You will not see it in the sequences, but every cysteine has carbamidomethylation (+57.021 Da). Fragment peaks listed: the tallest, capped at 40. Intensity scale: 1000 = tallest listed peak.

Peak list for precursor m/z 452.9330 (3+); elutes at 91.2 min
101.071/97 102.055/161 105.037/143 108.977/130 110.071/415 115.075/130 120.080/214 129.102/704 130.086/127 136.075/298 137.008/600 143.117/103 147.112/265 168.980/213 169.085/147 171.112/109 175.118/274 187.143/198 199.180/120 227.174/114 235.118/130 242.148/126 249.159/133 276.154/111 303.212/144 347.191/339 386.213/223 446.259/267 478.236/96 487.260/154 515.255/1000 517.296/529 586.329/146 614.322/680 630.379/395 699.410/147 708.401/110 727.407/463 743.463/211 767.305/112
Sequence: RTQEVLLAVAEK
Match confidence: 0.99
Modified residues: none
Mass error: -0.1 ppm
Explained intensity: 65%
Bond coverage: 9 of 11
Measured neutral mass: 1355.777 Da
Order taken from the database: R1-Q3
Identified fragments: b4 (515.26), y1-H2O (129.10), b5 (614.32), y5 (517.30), b6 (727.41), y6 (630.38), y3 (347.19), y4 (446.26), y1 (147.11), b3 (386.21), y7 (743.46), imm(E) (102.06), a4 (487.26), a6 (699.41), a5 (586.33), y1-NH3 (130.09), internal AVA (242.15), internal LL-CO (199.18), internal LL (227.17), y2 (276.15), internal AV (171.11), internal AV-CO (143.12), imm(Q) (101.07)

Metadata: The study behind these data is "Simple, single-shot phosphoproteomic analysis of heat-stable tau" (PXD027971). The study's record names Macaca mulatta and Rattus norvegicus. Recorded for this sample: material: dorsolateral prefrontal cortex; time: 15.5 years of age; age group: young; extract: heat-stable fraction, total lysate (unenriched). The protease here was trypsin. Spectra were acquired on Q Exactive.